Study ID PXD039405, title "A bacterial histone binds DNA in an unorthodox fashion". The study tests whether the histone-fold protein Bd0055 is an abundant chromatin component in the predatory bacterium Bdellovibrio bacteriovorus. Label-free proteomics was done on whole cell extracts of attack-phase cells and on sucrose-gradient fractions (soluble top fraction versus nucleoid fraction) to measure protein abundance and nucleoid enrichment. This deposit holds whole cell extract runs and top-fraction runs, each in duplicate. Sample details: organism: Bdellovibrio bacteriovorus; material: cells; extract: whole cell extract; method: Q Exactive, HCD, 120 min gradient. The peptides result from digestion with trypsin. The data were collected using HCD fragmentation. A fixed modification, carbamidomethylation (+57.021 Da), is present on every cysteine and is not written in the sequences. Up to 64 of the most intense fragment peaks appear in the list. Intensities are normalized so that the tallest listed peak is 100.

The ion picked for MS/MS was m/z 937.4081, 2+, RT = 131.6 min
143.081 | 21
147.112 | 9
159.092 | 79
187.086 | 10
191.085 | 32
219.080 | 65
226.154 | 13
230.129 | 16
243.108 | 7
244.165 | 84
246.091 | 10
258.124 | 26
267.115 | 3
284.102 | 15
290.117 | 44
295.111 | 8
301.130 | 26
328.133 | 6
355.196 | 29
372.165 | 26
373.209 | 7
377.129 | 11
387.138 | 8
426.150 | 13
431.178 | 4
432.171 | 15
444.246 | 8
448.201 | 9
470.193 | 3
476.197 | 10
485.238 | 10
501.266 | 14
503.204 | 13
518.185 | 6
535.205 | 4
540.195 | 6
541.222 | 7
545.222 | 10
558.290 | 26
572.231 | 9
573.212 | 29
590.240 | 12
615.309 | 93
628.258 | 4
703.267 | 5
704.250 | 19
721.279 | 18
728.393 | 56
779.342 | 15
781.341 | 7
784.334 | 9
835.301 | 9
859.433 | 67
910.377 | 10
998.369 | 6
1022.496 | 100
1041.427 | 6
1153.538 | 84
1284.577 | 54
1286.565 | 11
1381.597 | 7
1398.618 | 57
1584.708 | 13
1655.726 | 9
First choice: SMAWNMMYMLGGGAEPK
How sure: 99%
Precursor mass error: -0.8 ppm
Explained intensity: 88%
Bonds covered: 15 of 16
Protein: Citrate synthase (B9G79_15575, A0A1Z3NBN3)
Observed mass: 1872.802 Da
Fragment assignments: 147.112 (y1), 159.092 (imm W), 191.085 (a2), 219.080 (b2), 226.154 (y2-H2O), 230.129 (int AW-CO), 243.108 (int GGGA), 244.165 (y2), 246.091 (int NM), 258.124 (int AW), 267.115 (int MY-CO), 290.117 (b3), 295.111 (int MY), 301.130 (int WN), 355.196 (y3-H2O), 372.165 (int AWN), 373.209 (y3), 377.129 (int NMM), 426.150 (int MMY), 432.171 (int WNM), 444.246 (y4), 448.201 (a4), 476.197 (b4), 501.266 (y5), 503.204 (int MAWN), 540.195 (int NMMY), 558.290 (y6), 572.231 (b5-H2O), 573.212 (b5-NH3), 590.240 (b5), 615.309 (y7), 703.267 (b6-H2O), 704.250 (b6-NH3), 721.279 (b6), 728.393 (y8), 784.334 (y14-NH3++), 859.433 (y9), 1022.496 (y10), 1153.538 (y11), 1284.577 (y12), 1381.597 (y13-NH3), 1398.618 (y13), 1584.708 (y14), 1655.726 (y15)